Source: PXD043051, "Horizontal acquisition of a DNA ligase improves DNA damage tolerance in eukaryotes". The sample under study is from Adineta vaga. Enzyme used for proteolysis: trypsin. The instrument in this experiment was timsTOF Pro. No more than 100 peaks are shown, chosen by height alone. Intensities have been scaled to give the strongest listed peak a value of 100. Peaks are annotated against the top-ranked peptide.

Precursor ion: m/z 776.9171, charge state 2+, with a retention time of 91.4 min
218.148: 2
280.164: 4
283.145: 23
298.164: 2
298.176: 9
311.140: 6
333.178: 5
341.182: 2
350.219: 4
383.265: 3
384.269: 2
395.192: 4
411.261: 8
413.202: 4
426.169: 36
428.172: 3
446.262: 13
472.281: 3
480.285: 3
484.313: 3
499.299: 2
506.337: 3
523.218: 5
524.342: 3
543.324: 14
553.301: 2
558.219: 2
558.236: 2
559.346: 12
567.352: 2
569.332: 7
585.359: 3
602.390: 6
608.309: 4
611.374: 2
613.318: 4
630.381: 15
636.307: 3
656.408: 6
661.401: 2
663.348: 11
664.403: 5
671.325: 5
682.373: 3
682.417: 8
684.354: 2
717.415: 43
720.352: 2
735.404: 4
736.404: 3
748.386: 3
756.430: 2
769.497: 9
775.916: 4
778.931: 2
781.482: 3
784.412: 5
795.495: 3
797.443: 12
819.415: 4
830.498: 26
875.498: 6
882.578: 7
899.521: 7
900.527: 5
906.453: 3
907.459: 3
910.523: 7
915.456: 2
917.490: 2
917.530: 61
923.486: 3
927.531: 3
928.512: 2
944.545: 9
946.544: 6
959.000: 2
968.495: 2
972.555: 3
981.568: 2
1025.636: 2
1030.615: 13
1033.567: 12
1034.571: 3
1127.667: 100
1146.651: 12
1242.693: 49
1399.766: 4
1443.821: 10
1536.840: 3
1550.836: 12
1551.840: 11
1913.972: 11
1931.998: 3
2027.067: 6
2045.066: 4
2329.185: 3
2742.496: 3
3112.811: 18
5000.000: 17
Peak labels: 218.15 y2 | 280.16 internal PIS-18 | 283.15 a2 | 298.18 internal PIS | 311.14 b2 | 333.18 y3 | 411.26 internal PISL | 413.20 internal DPIS | 426.17 b3 | 446.26 y4 | 523.22 b4 | 559.35 y5 | 569.33 internal PISLSA | 608.31 a5 | 630.38 y6 | 636.31 b5 | 717.42 y7 | 830.50 y8 | 899.52 y9-18 | 900.53 y9-18 isotope | 917.53 y9 | 1030.62 y10 | 1127.67 y11 | 1242.69 y12
Candidate sequences:
* YFDPISLSALIDAK [99%]
Chemical formula: C73H113N15O22 | Explained intensity: 55% | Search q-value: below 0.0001 | Measured neutral mass: 1551.820 Da | Order taken from the database: Y1-F2, A13-K14